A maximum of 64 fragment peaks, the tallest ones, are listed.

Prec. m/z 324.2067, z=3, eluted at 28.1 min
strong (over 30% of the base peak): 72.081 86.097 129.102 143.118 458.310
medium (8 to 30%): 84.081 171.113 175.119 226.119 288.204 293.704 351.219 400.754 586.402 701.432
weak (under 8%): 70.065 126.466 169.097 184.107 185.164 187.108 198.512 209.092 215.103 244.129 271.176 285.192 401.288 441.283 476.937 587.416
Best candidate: GLVDKGILR, probability 0.99
Precursor error: +1.2 ppm | Matched intensity: 88% | Cleavages seen: 7 of 8 | Neutral mass: 969.598 Da | Order taken from the database: G1-L2
Interpreted peaks:
Imm-V 72.081
Imm-K-NH3 84.081
Imm-L/I 86.097
a2 143.118
b2 171.113
y1 175.119
internal VD-CO 187.108
internal VD 215.103
internal DK 244.129
y2-NH3 271.176
y5-NH3 2+ 285.192
y2 288.204
y5 2+ 293.704
y6 2+ 351.219
y7 2+ 400.754
y3 401.288
y4-NH3 441.283
y4 458.310
y5 586.402
y6 701.432

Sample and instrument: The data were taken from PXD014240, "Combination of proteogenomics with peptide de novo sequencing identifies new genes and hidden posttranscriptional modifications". Sampled organism(s): Sordaria macrospora. Sample conditions: strain: R19027 (wild type); genotype: wild type; genome: PRJNA391581; material: mycelium; time: 7 days; medium: BMM liquid medium; method: trypsin digestion, pH 8. Digested with trypsin.